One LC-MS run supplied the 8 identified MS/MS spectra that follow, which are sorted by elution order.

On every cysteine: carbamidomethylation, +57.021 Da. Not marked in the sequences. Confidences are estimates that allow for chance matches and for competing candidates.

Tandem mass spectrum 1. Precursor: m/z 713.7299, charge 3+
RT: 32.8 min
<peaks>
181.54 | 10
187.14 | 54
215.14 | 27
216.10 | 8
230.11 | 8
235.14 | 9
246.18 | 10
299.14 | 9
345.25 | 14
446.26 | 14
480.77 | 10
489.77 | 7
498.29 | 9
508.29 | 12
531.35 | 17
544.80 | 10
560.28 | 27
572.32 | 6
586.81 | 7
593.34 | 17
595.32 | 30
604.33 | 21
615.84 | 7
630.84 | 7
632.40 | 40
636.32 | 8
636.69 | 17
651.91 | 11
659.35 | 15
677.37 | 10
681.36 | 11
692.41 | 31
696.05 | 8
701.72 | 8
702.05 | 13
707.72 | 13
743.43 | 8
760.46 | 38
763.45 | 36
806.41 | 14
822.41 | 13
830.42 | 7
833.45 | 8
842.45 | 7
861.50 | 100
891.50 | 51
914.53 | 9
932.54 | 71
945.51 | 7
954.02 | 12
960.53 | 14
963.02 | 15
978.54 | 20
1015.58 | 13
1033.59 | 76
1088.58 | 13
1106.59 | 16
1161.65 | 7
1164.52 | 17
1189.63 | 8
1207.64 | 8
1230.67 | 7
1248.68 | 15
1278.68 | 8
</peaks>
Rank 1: TLLQHVAQSQTATQTSVVVK
Confidence: confident, 99%
Runners-up: nothing close
Modifications: none
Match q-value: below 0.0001
Precursor neutral mass: 2138.168 Da
Peak assignments: 246.18 (y2+), 345.25 (y3+), 531.35 (y5+), 632.40 (y6+), 760.46 (y7+), 861.50 (y8+), 932.54 (y9+), 1033.59 (y10+), 1161.65 (y11+), 1248.68 (y12+), 842.45 (y16++), 963.02 (y18++), 215.14 (b2+), 593.34 (b5+), 692.41 (b6+), 763.45 (b7+), 891.50 (b8+), 446.26 (b8++), 978.54 (b9+), 489.77 (b9++), 1106.59 (b10+), 1207.64 (b11+), 604.33 (b11++), 1278.68 (b12+), 743.43 (y7-NH3+), 914.53 (y9-H2O+), 1015.58 (y10-H2O+), 508.29 (y10-H2O++), 572.32 (y11-H2O++), 1230.67 (y12-H2O+), 615.84 (y12-H2O++), 833.45 (y16-H2O++), 954.02 (y18-H2O++), 960.53 (b9-H2O+), 480.77 (b9-H2O++), 1088.58 (b10-H2O+), 544.80 (b10-H2O++), 1189.63 (b11-H2O+), 595.32 (b11-H2O++), 630.84 (b12-H2O++), 681.36 (b13-H2O++), 187.14 (a2+), 707.72 (precursor-H2O+++), 216.10 (internal QS), 230.11 (internal QT)

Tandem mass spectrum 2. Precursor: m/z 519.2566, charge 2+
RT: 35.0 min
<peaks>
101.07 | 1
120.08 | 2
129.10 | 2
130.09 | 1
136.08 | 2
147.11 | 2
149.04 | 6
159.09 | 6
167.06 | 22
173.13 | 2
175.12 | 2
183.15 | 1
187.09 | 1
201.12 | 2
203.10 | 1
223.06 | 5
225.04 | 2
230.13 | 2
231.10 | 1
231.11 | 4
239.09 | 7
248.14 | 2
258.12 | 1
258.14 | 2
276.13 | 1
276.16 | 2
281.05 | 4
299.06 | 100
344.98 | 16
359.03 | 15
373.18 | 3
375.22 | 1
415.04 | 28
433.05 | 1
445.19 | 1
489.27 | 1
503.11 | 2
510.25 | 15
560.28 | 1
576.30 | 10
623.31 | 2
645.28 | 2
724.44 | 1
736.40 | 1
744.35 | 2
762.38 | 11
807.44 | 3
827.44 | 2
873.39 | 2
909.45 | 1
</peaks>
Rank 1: QFWSNVEK
Confidence: confident, 99%
Runners-up: nothing close
Modifications: none
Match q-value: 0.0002
Precursor neutral mass: 1036.499 Da
Peak assignments: 147.11 (y1+), 276.16 (y2+), 375.22 (y3+), 489.27 (y4+), 576.30 (y5+), 762.38 (y6+), 909.45 (y7+), 276.13 (b2+), 129.10 (y1-H2O+), 130.09 (y1-NH3+), 258.14 (y2-H2O+), 373.18 (y6-NH3++), 258.12 (b2-H2O+), 445.19 (b3-NH3+), 645.28 (b5-H2O+), 744.35 (b6-H2O+), 873.39 (b7-H2O+), 101.07 (a1+), 248.14 (a2+), 510.25 (precursor-H2O++), 120.08 (immonium F), 159.09 (immonium W)

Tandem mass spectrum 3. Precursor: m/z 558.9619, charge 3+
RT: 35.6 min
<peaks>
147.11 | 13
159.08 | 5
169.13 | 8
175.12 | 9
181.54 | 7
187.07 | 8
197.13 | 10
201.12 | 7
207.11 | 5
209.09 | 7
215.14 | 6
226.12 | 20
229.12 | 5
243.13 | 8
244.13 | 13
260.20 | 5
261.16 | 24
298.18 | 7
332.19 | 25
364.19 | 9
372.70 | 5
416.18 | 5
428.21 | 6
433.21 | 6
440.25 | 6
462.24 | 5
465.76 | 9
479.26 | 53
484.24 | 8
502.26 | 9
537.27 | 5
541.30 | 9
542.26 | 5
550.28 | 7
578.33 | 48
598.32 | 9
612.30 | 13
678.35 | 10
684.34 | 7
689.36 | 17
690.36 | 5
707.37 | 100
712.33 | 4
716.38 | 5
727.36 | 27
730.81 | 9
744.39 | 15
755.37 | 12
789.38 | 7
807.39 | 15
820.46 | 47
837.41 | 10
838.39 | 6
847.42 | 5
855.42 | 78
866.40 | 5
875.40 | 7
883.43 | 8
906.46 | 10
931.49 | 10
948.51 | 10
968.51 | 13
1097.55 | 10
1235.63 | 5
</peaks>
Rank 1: DKPVTGEQIEVFANK
Confidence: confident, 98%
Runners-up: nothing close
Modifications: none
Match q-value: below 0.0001
Precursor neutral mass: 1673.864 Da
Peak assignments: 147.11 (y1+), 261.16 (y2+), 332.19 (y3+), 479.26 (y4+), 578.33 (y5+), 707.37 (y6+), 820.46 (y7+), 948.51 (y8+), 1235.63 (y11+), 716.38 (y13++), 244.13 (b2+), 440.25 (b4+), 541.30 (b5+), 598.32 (b6+), 727.36 (b7+), 364.19 (b7++), 855.42 (b8+), 428.21 (b8++), 968.51 (b9+), 1097.55 (b10+), 689.36 (y6-H2O+), 931.49 (y8-NH3+), 465.76 (y8-H2O++), 226.12 (b2-H2O+), 837.41 (b8-H2O+), 838.39 (b8-NH3+), 159.08 (internal TG), 169.13 (internal PV-CO), 187.07 (internal GE), 197.13 (internal PV), 201.12 (internal VT), 215.14 (internal IE-CO), 229.12 (internal EV), 243.13 (internal IE), 298.18 (internal PVT), 416.18 (internal TGEQ), 484.24 (internal PVTGE), 612.30 (internal PVTGEQ)

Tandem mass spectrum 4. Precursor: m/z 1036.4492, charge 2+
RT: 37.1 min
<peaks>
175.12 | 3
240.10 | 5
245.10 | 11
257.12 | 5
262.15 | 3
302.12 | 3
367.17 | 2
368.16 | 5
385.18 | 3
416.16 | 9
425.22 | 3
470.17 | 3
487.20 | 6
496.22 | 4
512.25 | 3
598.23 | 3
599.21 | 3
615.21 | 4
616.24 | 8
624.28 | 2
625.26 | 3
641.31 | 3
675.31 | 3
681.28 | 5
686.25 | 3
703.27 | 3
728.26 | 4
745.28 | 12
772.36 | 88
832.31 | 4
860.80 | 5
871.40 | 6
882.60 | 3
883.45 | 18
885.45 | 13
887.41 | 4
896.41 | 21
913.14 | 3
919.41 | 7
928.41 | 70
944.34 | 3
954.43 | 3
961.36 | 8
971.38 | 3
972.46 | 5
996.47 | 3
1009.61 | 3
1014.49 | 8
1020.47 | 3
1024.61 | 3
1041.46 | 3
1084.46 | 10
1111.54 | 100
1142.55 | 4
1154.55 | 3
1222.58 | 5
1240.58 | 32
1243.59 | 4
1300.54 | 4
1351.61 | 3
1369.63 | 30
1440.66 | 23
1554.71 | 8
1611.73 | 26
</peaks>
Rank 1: SEPM[Oxidation]GNAEEPEIPYSYSR
Confidence: confident, 99%
Runners-up: nothing close
Modifications: oxidation on M4
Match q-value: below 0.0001
Precursor neutral mass: 2070.884 Da
Peak assignments: 175.12 (y1+), 262.15 (y2+), 425.22 (y3+), 512.25 (y4+), 675.31 (y5+), 772.36 (y6+), 885.45 (y7+), 1014.49 (y8+), 1111.54 (y9+), 1240.58 (y10+), 1369.63 (y11+), 1440.66 (y12+), 1554.71 (y13+), 1611.73 (y14+), 928.41 (y16++), 703.27 (b7+), 832.31 (b8+), 961.36 (b9+), 1300.54 (b12+), 996.47 (y8-H2O+), 1222.58 (y10-H2O+), 1351.61 (y11-H2O+), 896.41 (y16-CH4SO++), 919.41 (y16-H2O++), 615.21 (b6-NH3+), 686.25 (b7-NH3+), 944.34 (b9-NH3+), 245.10 (internal PM[Oxidation]), 302.12 (internal PM[Oxidation]G), 416.16 (internal PM[Oxidation]GN), 487.20 (internal PM[Oxidation]GNA), 616.24 (internal PM[Oxidation]GNAE)

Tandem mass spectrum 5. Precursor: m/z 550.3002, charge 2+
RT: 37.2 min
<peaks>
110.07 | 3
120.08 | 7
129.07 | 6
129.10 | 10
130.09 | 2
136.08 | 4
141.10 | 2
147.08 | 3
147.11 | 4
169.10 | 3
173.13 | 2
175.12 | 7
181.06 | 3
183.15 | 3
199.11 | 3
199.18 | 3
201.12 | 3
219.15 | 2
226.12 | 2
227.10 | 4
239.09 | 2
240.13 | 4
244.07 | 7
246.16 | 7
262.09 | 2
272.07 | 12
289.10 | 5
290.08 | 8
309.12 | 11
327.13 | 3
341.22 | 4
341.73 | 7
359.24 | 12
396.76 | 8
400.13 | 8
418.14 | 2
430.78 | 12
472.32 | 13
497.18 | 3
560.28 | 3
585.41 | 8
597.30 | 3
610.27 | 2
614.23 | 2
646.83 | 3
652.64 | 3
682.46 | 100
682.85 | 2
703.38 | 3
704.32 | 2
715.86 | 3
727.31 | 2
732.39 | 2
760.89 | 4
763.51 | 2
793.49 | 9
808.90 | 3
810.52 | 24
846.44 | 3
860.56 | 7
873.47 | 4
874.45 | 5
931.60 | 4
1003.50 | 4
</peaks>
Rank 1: ECQPLLLAR
Confidence: confident, 99%
Runners-up: nothing close
Modifications: only the fixed ones
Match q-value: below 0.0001
Precursor neutral mass: 1098.586 Da
Peak assignments: 175.12 (y1+), 246.16 (y2+), 359.24 (y3+), 472.32 (y4+), 585.41 (y5+), 682.46 (y6+), 341.73 (y6++), 810.52 (y7+), 290.08 (b2+), 418.14 (b3+), 793.49 (y7-NH3+), 272.07 (b2-H2O+), 400.13 (b3-H2O+), 497.18 (b4-H2O+), 610.27 (b5-H2O+), 262.09 (a2+), 226.12 (internal QP), 289.10 (internal CQ)

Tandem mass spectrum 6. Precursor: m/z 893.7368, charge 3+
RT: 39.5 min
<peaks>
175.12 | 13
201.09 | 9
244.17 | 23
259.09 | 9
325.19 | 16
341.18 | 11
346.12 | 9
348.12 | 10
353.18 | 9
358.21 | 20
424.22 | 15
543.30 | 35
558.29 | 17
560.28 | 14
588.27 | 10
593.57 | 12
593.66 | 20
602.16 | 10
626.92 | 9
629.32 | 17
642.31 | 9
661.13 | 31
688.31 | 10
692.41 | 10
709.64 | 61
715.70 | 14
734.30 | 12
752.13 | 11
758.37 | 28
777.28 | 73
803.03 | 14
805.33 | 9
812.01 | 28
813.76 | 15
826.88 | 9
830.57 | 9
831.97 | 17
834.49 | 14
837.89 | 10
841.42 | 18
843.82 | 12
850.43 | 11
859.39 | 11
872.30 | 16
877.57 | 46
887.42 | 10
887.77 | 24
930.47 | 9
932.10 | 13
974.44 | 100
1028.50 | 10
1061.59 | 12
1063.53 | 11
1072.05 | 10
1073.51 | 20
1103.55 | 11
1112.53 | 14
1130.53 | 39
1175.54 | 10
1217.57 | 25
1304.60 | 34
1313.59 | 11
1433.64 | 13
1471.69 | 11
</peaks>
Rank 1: EAGIAAESLGEM[Oxidation]AESSGVSEEAAENPK
Confidence: confident, 99%
Runners-up: nothing close
Modifications: oxidation on M12
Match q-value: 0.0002
Precursor neutral mass: 2678.189 Da
Peak assignments: 244.17 (y2+), 358.21 (y3+), 558.29 (y5+), 629.32 (y6+), 758.37 (y7+), 887.42 (y8+), 974.44 (y9+), 1073.51 (y10+), 1130.53 (y11+), 1217.57 (y12+), 1304.60 (y13+), 1433.64 (y14+), 201.09 (b2+), 642.31 (b7+), 1028.50 (b11+), 1175.54 (b12+), 341.18 (y3-NH3+), 1112.53 (y11-H2O+), 353.18 (b4-H2O+), 424.22 (b5-H2O+), 346.12 (internal SEE), 348.12 (internal EM[Oxidation]A)

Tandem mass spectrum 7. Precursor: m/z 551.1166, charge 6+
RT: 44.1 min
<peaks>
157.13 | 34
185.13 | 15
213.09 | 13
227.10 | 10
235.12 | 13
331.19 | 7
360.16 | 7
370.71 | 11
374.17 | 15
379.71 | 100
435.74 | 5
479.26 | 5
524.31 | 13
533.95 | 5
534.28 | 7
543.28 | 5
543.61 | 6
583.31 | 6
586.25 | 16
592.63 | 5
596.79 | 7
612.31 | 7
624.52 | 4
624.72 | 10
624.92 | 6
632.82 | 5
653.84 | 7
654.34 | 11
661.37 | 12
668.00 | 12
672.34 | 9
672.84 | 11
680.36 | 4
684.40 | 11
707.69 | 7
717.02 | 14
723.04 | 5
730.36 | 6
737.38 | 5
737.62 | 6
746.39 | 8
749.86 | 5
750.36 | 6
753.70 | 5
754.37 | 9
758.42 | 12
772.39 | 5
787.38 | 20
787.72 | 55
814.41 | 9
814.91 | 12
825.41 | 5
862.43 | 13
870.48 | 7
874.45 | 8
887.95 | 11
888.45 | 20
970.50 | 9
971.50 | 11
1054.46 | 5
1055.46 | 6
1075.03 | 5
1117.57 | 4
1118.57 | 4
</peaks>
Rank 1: ALTAGQNRPHPPHIPSHFPEFPDPHTYIK
Confidence: probable, 90%
Runners-up: nothing close
Modifications: none
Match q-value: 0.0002
Precursor neutral mass: 3300.656 Da
Peak assignments: 524.31 (y4+), 661.37 (y5+), 331.19 (y5++), 758.42 (y6+), 379.71 (y6++), 970.50 (y8+), 1117.57 (y9+), 672.34 (y11++), 185.13 (b2+), 370.71 (y6-H2O++), 612.31 (b12-NH3++), 680.36 (b13-H2O++), 737.38 (b14-NH3++), 971.50 (b18-NH3++), 157.13 (a2+), 360.16 (internal FPD), 374.17 (internal FPE), 586.25 (internal PEFPD), 672.84 (y11++ isotope), 1118.57 (y9+ isotope)

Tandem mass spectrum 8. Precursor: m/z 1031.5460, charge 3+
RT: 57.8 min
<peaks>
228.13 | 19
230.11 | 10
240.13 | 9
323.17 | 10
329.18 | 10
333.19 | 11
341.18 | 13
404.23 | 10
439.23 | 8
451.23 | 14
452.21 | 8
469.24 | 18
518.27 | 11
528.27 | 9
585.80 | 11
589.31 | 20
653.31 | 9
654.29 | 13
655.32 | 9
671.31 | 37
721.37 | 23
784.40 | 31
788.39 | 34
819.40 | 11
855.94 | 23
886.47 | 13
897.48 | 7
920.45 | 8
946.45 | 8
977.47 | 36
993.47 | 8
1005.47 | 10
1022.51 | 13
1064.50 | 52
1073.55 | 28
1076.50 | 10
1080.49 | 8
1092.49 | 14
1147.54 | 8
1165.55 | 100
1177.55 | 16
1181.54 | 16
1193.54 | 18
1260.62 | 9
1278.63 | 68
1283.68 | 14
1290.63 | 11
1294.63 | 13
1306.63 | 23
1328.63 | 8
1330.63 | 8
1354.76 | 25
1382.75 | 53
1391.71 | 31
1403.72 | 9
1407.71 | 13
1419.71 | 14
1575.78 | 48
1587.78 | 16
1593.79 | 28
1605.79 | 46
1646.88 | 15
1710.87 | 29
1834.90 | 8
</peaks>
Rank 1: RPQQPNPPSAPLVPGLLDQSNPLSTPM[Oxidation]PK
Confidence: probable, 90%
Runners-up: nothing close
Modifications: oxidation on M27
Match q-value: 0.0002
Precursor neutral mass: 3091.616 Da
Peak assignments: 886.47 (y8+), 1330.63 (y12+), 1710.87 (y16+), 855.94 (y16++), 721.37 (b6+), 1073.55 (b10+), 585.80 (b11++), 1283.68 (b12+), 1382.75 (b13+), 1646.88 (y16-CH4SO+), 528.27 (b10-H2O++), 1354.76 (a13+)

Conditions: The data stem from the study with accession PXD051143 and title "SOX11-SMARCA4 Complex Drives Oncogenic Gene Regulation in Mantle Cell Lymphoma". Sample source (organism): Homo sapiens. Sample details: strain: JVM2; material: nuclear protein extract; genotype: BioID2-SOX11 fusion; treatment: doxycycline 0.1 ug/mL and biotin 50 uM; time: 24 h; extract: streptavidin pull-down of biotinylated proteins. Proteins were cut into peptides with trypsin. The instrument was Orbitrap Fusion Lumos, and the fragmentation method was HCD.